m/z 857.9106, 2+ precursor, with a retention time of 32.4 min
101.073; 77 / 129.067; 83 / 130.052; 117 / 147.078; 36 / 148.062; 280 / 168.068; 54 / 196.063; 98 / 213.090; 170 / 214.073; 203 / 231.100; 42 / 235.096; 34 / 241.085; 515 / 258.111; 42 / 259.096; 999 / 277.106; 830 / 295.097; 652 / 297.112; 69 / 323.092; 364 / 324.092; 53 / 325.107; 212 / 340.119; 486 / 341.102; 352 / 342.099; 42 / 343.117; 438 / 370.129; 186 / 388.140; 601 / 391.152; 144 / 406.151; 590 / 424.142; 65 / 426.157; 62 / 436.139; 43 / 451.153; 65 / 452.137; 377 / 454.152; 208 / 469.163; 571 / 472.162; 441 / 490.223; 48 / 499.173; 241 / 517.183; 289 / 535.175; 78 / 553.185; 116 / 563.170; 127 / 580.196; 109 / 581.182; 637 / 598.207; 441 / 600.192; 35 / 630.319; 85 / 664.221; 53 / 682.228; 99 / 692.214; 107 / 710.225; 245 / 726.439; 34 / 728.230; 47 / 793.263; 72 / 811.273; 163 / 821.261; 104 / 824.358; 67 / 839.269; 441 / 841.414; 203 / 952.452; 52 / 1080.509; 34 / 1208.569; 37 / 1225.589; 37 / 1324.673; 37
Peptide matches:
#1 MMQVQQQPNPEQEK [90%]
PTMs: none; Molecular formula: C70H115N21O25S2; Calculated mass: 1713.7814 Da; Intensity explained: 6%; Cleavages seen: 4 of 13; Neutral mass: 1713.807 Da
Assignments: imm(Q) = 101.073, a2+ = 235.096, b3+ = 391.152, b4+ = 490.223, y5+ = 630.319, y7+ = 841.414, y8-NH3+ = 952.452, y9-NH3+ = 1080.509, y10-NH3+ = 1208.569, y10+ = 1225.589, y11+ = 1324.673

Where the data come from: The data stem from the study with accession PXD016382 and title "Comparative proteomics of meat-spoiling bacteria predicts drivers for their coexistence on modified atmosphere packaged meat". Recorded for this sample: material: bacterial cells; medium: meat simulation medium; time: exponential growth phase. The enzyme used for digestion was trypsin. Tandem mass spectra were obtained on Q Exactive HF-X by means of HCD fragmentation.